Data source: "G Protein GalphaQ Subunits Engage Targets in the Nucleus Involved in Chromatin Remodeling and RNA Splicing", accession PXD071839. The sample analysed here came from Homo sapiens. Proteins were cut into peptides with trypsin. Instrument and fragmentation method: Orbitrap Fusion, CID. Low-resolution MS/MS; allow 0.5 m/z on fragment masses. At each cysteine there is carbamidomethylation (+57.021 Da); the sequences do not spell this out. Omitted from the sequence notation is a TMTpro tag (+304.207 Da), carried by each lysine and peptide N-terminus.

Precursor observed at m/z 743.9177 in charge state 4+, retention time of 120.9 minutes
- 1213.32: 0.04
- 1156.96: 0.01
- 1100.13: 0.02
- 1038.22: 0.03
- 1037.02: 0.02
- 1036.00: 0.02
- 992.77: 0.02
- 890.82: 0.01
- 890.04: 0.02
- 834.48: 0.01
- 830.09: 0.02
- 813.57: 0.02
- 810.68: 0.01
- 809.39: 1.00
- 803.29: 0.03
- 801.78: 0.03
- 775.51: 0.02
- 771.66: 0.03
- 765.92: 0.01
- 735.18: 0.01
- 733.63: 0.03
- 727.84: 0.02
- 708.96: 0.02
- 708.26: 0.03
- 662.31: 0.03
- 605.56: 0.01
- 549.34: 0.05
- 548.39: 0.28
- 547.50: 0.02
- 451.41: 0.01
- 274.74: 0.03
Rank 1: FSM(+15.99)PSLKGEGPEVDVNLPK
Estimated probability: 0.90
Modifications: oxidation on M3
Precursor mass error: -3.1 ppm
Explained intensity: 75%
Backbone bonds with an ion: 2 of 18
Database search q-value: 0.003
Source protein: Neuroblast differentiation-associated protein AHNAK (AHNAK, Q09666)
Position in protein: 1134-1152
Taxon: Homo sapiens
Observed mass: 2971.642 Da
Marked peaks:
274.74	y_2^2
548.39	y_2
549.34	y_2 13C
801.78	b_9^2
809.39	b_17^3
1213.32	b_17^2